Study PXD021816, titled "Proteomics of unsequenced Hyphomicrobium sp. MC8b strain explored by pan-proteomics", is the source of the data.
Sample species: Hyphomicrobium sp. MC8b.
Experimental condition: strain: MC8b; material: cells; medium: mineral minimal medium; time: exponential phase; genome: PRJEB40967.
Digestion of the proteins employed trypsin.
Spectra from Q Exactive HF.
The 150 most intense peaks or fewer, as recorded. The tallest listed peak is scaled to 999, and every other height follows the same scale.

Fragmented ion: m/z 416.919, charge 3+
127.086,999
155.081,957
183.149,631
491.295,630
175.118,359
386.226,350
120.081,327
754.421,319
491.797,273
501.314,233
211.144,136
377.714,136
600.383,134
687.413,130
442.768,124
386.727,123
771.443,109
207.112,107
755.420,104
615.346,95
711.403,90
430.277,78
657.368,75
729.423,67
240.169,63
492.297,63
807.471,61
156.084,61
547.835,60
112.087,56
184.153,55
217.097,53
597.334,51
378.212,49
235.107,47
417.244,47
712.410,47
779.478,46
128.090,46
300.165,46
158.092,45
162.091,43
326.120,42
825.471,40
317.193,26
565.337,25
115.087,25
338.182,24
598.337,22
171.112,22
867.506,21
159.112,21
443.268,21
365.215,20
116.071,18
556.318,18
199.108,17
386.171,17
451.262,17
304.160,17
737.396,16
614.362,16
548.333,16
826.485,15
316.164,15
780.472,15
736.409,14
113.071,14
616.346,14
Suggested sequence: GPIPLPTRIER
Confidence in the match: 0.99
Next best: none
Modifications: none | Molecular formula: C56H97N17O15 | Share of listed intensity explained: 75% | Backbone bonds with an ion: 6 of 10 | Neutral mass: 1247.735 Da | Order not shown by the fragments: G1-P2, P6-I9
Fragment assignments:
112.087  imm R-NH3
127.086  a2
128.090  a2 iso1
155.081  b2
156.084  b2 iso1
158.092  y1-NH3
171.112  PT-CO internal
175.118  y1
183.149  PI-CO internal
184.153  PI-CO internal iso1
199.108  PT internal
211.144  PI internal
240.169  a3
304.160  y2
365.215  b4
377.714  y6-NH3(2+)
378.212  y6-NH3(2+) iso1
386.226  y6(2+)
386.727  y6(2+) iso1
442.768  y7(2+)
443.268  y7(2+) iso1
491.295  y8(2+)
491.797  y8(2+) iso1
492.297  y8(2+) iso2
547.835  y9(2+)
548.333  y9(2+) iso1
556.318  y4-NH3
597.334  PTRIE internal
598.337  PTRIE internal iso1
657.368  y5-NH3
754.421  y6-NH3
755.420  y6-NH3 iso1
771.443  y6
867.506  y7-NH3